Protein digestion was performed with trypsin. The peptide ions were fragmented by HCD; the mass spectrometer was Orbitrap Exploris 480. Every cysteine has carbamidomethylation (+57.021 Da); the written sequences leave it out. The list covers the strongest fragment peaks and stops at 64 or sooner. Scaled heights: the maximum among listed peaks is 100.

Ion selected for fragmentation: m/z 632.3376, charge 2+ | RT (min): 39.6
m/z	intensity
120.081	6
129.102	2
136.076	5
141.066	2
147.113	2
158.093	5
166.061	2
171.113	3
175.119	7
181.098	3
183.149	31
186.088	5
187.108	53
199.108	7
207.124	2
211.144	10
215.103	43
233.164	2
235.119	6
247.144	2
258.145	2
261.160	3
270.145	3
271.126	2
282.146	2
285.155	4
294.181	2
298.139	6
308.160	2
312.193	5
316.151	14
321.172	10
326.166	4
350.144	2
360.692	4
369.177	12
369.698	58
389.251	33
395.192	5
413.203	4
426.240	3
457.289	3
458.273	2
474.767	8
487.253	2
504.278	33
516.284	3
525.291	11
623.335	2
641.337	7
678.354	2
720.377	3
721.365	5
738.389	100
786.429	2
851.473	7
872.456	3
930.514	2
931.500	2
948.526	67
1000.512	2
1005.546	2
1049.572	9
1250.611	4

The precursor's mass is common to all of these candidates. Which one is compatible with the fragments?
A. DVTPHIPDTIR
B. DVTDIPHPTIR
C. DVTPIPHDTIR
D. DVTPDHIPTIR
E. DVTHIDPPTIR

Result: C, DVTPIPHDTIR. Matched b and y ions: 12 for A, 8 for B, 17 for C, 11 for D and 8 for E.

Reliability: very strong, 99%
Assignments: y1-NH3+ 158.093; internal-TP-CO 171.113; y1+ 175.119; internal-TP-H2O 181.098; internal-PI-CO 183.149; a2+ 187.108; internal-TP 199.108; internal-PH-CO 207.124; internal-PI 211.144; b2+ 215.103; internal-PH 235.119; internal-TPI-H2O 294.181; b3-H2O+ 298.139; internal-TPI 312.193; b3+ 316.151; y5++ 321.172; internal-PHD 350.144; y6-H2O++ 360.692; y6++ 369.698; y3+ 389.251; b4-H2O+ 395.192; b4+ 413.203; y7++ 426.240; y8++ 474.767; y4-NH3+ 487.253; y4+ 504.278; y9-H2O++ 516.284; y9++ 525.291; b6+ 623.335; y5+ 641.337; y6-H2O+ 720.377; y6-NH3+ 721.365; y6+ 738.389; y7+ 851.473; y8-H2O+ 930.514; y8-NH3+ 931.500; y8+ 948.526; y9+ 1049.572